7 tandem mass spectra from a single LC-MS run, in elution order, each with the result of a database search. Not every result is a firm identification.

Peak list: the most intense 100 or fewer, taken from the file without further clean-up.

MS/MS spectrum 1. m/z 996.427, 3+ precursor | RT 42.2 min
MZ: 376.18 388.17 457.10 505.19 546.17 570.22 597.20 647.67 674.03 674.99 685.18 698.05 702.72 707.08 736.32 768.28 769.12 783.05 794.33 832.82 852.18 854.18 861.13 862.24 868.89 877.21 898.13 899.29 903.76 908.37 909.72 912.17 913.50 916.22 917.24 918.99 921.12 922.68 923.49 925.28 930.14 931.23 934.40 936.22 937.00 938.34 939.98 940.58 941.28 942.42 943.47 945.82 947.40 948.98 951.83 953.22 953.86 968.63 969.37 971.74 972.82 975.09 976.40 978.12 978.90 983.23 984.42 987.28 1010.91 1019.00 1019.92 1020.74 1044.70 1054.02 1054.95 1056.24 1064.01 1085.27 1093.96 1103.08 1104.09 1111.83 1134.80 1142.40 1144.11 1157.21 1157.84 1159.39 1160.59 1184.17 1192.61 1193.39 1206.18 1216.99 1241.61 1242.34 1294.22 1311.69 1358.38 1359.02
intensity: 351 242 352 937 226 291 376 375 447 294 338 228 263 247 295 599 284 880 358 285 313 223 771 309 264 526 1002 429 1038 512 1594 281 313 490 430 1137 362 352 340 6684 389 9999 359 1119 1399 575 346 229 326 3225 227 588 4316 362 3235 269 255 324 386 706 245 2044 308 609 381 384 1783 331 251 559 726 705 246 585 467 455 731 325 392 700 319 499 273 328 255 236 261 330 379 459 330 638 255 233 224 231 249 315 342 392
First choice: [+229.1629]-ASS[+79.9663]IDS[+79.9663]ASNTELQTHDM[+15.9949]SSDEK[+229.1629] - about even, 55% / [+229.1629]-ASS[+79.9663]IDSASNT[+79.9663]ELQTHDM[+15.9949]SSDEK[+229.1629] - less likely, 15% / [+229.1629]-AS[+79.9663]SIDS[+79.9663]ASNTELQTHDM[+15.9949]SSDEK[+229.1629] - less likely, 15% / [+229.1629]-ASS[+79.9663]IDSAS[+79.9663]NTELQTHDM[+15.9949]SSDEK[+229.1629] - less likely, 10%
Protein's organism: Mus musculus
Neutral mass: 2986.259 Da
Peak annotations (best match):
- 376.18: y1+
- 388.17: b2+
- 457.10: b3-H3PO4+
- 505.19: y2+
- 570.22: b4-H3PO4+
- 685.18: b5-H3PO4+
- 783.05: b5+ or b12++
- 794.33: y5+
- 852.18: b6-H3PO4+
- 898.13: b14++
- 931.23: y14-H2O++
- 941.28: y6+
- 975.09: b16-H3PO4++ or y15-H2O++
- 984.42: y15++

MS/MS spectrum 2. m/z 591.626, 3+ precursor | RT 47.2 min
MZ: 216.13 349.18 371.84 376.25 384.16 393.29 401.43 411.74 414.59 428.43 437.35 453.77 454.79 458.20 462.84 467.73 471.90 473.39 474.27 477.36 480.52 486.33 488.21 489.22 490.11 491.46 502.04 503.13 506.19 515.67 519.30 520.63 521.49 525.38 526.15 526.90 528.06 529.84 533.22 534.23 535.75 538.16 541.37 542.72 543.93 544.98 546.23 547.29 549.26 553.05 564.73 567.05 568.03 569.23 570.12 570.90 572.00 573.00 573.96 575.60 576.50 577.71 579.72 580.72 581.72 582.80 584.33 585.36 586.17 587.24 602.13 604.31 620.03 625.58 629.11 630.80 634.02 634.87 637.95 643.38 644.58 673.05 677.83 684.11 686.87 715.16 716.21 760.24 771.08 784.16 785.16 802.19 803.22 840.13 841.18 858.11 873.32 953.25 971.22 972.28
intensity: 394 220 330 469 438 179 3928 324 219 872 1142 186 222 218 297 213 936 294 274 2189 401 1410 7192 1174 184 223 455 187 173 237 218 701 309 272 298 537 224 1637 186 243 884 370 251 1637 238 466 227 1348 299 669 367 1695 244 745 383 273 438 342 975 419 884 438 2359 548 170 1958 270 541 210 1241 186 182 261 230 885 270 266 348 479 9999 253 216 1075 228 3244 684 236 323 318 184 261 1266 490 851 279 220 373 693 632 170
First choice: [+229.1629]-TSSVS[+79.9663]SISQVSPER - more likely than not, 65% / [+229.1629]-TSSVSS[+79.9663]ISQVSPER - less likely, 15% / [+229.1629]-TSS[+79.9663]VSSISQVSPER - less likely, 15%
Protein's organism: Mus musculus
Neutral mass: 1771.856 Da
Peak annotations (best match):
- 401.43: y7++ or y3+
- 437.35: b7-H3PO4++
- 477.36: b7-H2O++ or a3+
- 486.33: b7++
- 488.21: y4+
- 489.22: y4+ iso1
- 529.84: b8++
- 587.24: y5+
- 604.31: b4+
- 643.38: b10++
- 677.83: b11-H2O++
- 686.87: b11++
- 802.19: y7+
- 803.22: y7+ iso1

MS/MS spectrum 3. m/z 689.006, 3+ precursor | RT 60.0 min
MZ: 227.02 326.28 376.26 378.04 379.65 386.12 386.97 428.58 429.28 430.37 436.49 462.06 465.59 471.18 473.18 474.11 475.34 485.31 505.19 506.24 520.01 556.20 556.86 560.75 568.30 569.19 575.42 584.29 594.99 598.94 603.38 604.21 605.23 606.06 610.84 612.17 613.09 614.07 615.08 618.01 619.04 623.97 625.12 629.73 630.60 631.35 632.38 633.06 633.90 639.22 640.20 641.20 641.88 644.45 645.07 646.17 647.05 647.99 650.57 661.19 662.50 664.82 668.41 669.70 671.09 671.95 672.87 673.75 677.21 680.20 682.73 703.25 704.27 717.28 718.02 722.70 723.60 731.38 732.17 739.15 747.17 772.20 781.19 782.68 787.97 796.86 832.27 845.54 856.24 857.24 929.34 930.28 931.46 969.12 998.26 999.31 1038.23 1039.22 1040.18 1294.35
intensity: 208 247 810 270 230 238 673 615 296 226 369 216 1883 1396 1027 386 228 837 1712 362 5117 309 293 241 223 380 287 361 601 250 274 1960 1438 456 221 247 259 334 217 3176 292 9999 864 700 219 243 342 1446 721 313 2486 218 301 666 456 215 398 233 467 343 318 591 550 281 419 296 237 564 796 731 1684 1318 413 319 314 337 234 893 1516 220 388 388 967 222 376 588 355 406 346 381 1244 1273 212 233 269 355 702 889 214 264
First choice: [+229.1629]-RSSS[+79.9663]ELS[+79.9663]PEVVEK[+229.1629] - about even, 40% / [+229.1629]-RS[+79.9663]SSELS[+79.9663]PEVVEK[+229.1629] - less likely, 35% / [+229.1629]-RSS[+79.9663]SELS[+79.9663]PEVVEK[+229.1629] - less likely, 25%
Protein's organism: Mus musculus
Neutral mass: 2063.996 Da
Peak annotations (best match):
- 376.26: y1+
- 379.65: b5-H3PO4++
- 386.12: b1+
- 465.59: y6++
- 473.18: b2+
- 474.11: b2+ iso1
- 485.31: b6++
- 505.19: y2+
- 506.24: y2+ iso1
- 520.01: b7-H3PO4++
- 568.30: b8-H3PO4++
- 604.21: y3+
- 633.06: b9-H3PO4++
- 703.25: y4+
- 731.38: b10++
- 732.17: b11-H3PO4++
- 781.19: b11++
- 832.27: y5+
- 856.24: b5+
- 929.34: y6+

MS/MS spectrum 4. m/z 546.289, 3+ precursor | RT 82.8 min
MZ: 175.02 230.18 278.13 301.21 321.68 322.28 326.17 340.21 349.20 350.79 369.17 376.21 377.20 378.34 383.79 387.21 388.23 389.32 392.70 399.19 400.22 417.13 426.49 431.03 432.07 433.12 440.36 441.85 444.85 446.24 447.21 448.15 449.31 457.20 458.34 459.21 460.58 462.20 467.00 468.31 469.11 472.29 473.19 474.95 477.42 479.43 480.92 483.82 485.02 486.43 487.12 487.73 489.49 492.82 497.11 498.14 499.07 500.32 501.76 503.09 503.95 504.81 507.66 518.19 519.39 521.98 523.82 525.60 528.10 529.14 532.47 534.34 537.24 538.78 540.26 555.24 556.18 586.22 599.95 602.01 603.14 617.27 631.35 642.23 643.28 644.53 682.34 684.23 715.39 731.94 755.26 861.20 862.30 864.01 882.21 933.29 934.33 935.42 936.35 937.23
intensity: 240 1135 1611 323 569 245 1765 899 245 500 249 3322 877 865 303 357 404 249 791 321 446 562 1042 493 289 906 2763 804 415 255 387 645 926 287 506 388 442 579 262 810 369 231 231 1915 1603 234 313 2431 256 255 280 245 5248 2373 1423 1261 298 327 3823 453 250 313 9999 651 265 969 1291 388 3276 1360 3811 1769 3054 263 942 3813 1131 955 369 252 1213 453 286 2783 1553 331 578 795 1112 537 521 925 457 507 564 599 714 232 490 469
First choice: [+229.1629]-TGS[+79.9663]EPTLSPALVR - more likely than not, 70% / [+229.1629]-T[+79.9663]GSEPTLSPALVR - less likely, 15% / [+229.1629]-TGSEPT[+79.9663]LSPALVR - less likely, 10%
Protein's organism: Mus musculus
Neutral mass: 1635.845 Da
Peak annotations (best match):
- 175.02: y1+
- 278.13: y5++ or b3++
- 387.21: y3+
- 388.23: b2+
- 441.85: b6++
- 449.31: b7-H3PO4++
- 457.20: b3-H3PO4+
- 458.34: y4+
- 468.31: y9-H2O++
- 477.42: y9++
- 489.49: b7-H2O++
- 492.82: b8-H3PO4++
- 537.24: y5-H2O+
- 540.26: prec-H2O+++
- 555.24: y5+ or b3+
- 586.22: b4-H3PO4+
- 642.23: y6+
- 643.28: y6+ iso1
- 684.23: b4+
- 882.21: b6+

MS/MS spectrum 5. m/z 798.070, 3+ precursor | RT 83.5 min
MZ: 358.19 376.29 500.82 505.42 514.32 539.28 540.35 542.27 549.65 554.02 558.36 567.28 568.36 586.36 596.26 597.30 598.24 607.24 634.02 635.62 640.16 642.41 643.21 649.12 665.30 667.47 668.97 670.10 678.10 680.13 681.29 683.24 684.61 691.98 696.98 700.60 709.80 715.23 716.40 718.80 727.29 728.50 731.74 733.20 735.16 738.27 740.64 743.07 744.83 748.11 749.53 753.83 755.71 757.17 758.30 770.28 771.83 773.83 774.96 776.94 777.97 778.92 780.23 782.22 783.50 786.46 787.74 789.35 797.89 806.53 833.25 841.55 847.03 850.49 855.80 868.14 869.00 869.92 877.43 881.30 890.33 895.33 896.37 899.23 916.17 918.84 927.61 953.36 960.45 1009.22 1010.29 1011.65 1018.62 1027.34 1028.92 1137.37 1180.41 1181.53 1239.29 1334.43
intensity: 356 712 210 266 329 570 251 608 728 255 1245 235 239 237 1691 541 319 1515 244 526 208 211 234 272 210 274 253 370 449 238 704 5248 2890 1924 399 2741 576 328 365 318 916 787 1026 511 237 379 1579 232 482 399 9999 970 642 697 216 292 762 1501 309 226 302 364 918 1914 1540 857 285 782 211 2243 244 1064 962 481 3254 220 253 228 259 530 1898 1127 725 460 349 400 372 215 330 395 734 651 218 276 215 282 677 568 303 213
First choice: [+229.1629]-RSSGGGS[+79.9663]EANGLDLVSGYK[+229.1629] - about even, 55% / [+229.1629]-RS[+79.9663]SGGGSEANGLDLVSGYK[+229.1629] - less likely, 20% / [+229.1629]-RSS[+79.9663]GGGSEANGLDLVSGYK[+229.1629] - less likely, 20%
Protein's organism: Mus musculus
Neutral mass: 2391.188 Da
Peak annotations (best match):
- 376.29: y1+
- 500.82: b9-H3PO4++
- 539.28: y2+
- 540.35: y2+ iso1
- 586.36: b11-H3PO4++
- 596.26: y3+
- 597.30: y3+ iso1
- 607.24: b10++
- 683.24: y4+
- 691.98: b12++
- 700.60: b13-H3PO4++
- 740.64: b13-NH3++ or b13-H2O++
- 749.53: b13++
- 782.22: y5+
- 806.53: b15-H3PO4++
- 855.80: b15++
- 890.33: b16-NH3++ or b16-H2O++
- 895.33: y6+
- 896.37: y6+ iso1
- 1027.34: b8+

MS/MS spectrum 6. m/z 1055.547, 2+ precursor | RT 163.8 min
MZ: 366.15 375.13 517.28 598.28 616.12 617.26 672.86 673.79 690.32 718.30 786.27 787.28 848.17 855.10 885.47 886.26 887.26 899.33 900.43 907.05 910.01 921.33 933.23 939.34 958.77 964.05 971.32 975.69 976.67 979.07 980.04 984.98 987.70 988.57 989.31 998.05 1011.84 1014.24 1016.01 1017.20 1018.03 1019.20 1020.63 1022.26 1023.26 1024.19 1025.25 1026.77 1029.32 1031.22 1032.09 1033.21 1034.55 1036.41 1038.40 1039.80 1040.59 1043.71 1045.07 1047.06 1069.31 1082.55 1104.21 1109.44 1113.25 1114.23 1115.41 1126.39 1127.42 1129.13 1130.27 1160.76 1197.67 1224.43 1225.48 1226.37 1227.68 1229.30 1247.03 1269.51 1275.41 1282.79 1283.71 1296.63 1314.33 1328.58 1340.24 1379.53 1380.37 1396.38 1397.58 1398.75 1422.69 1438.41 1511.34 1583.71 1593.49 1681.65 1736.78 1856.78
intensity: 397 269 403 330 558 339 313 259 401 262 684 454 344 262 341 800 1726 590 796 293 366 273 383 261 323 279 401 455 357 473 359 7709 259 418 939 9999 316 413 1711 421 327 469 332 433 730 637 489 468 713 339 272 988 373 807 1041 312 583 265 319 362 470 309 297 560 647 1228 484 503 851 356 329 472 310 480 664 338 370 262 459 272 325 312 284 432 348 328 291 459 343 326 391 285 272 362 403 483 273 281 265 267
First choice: [+229.1629]-SLSVTS[+79.9663]LGGLPVWEAER - about even, 50% / [+229.1629]-SLSVT[+79.9663]SLGGLPVWEAER - less likely, 35%
Protein's organism: Mus musculus
Neutral mass: 2109.079 Da
Peak annotations (best match):
- 375.13: y3+
- 517.28: b3+
- 598.28: b4-H2O+
- 616.12: b4+
- 786.27: b6-H3PO4+
- 886.26: y7+
- 899.33: b7-H3PO4+
- 1036.41: b8-H2O+
- 1038.40: y9-H2O+
- 1113.25: y10+
- 1126.39: b10-H3PO4+
- 1224.43: b10+
- 1396.38: y13-H3PO4+
- 1593.49: y14+

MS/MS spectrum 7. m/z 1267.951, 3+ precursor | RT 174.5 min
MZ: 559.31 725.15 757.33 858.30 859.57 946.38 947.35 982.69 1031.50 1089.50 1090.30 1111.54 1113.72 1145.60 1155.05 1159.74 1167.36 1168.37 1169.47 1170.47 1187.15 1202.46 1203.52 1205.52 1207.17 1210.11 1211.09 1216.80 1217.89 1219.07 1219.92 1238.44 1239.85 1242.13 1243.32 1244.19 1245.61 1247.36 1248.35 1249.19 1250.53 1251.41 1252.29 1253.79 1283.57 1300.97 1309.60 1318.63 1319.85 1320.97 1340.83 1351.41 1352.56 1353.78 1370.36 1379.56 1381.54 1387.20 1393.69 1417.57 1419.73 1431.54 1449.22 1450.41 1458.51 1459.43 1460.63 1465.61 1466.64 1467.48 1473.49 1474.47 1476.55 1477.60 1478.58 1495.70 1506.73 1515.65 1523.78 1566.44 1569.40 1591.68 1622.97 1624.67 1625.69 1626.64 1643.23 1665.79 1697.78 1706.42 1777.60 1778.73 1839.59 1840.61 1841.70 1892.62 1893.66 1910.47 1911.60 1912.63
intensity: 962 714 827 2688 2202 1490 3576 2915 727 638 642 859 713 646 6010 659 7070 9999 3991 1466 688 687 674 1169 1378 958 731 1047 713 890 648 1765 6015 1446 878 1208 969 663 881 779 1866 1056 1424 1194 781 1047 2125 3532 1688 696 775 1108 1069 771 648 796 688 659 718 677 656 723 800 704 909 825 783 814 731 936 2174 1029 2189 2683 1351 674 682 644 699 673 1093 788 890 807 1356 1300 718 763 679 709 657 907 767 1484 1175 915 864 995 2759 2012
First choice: [+229.1629]-VETPTTPSS[+79.9663]PSTPTFAPAVC[+57.0215]LLAPC[+57.0215]YLTGDSVR - about even, 45% / [+229.1629]-VETPTTPS[+79.9663]SPSTPTFAPAVC[+57.0215]LLAPC[+57.0215]YLTGDSVR - less likely, 15% / [+229.1629]-VETPTT[+79.9663]PSSPSTPTFAPAVC[+57.0215]LLAPC[+57.0215]YLTGDSVR - less likely, 10% / [+229.1629]-VETPTTPSSPS[+79.9663]TPTFAPAVC[+57.0215]LLAPC[+57.0215]YLTGDSVR - less likely, 10%
Protein's organism: Mus musculus
Neutral mass: 3800.831 Da
Peak annotations (best match):
- 559.31: b3+
- 757.33: b5+
- 858.30: b6+
- 946.38: y17++
- 1089.50: b19++
- 1111.54: b9-H3PO4+
- 1145.60: y21-H2O++
- 1155.05: y21++
- 1167.36: y10+
- 1205.52: y22++
- 1238.44: y11+
- 1248.35: y23++
- 1318.63: b23++
- 1351.41: y12+
- 1352.56: y12+ iso1
- 1393.69: b11+
- 1476.55: b12-H2O+
- 1591.68: b13+
- 1624.67: y14+
- 1839.59: b15+

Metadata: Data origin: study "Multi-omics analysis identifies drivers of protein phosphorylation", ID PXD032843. Source species: Mus musculus. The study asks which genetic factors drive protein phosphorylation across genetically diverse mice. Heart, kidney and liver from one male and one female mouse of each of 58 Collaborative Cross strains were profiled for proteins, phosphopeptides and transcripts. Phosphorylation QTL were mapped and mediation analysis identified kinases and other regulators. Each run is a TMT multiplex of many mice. Conditions of this sample: strain: Collaborative Cross strains (mixed in multiplex); material: liver; treatment: fasted 6 hours; extract: Fe-NTA phosphopeptide enrichment; multiplexed samples: male and female mice of 58 Collaborative Cross strains plus pooled reference. Digested with trypsin. The method of fragmentation was CID. Fragment m/z values are accurate only to about 0.5.